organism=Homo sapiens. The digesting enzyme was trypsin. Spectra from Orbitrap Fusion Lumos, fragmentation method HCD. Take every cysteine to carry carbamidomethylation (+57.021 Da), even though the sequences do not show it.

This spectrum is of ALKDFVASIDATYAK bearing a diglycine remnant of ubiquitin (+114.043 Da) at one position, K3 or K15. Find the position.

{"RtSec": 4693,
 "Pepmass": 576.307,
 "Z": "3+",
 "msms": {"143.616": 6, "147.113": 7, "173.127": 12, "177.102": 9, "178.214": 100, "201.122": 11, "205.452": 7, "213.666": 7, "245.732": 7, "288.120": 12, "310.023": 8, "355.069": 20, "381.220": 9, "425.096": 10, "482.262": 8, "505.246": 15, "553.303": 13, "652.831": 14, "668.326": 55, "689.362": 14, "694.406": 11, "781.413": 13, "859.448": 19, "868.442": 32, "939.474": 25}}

Localization to K3 is in line with y6 at 668.326, y8 at 868.442 and y9 at 939.474; localization to K15 is not. site: K3 | peptide: ALK(+114.04)DFVASIDATYAK.

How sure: 99%
Assigned peaks: y1 (147.113), y4 (482.262), y5 (553.303), y6 (668.326), y7 (781.413), y8 (868.442), y9 (939.474), b5 (689.362), y2-NH3 (201.122), internal DAT (288.120)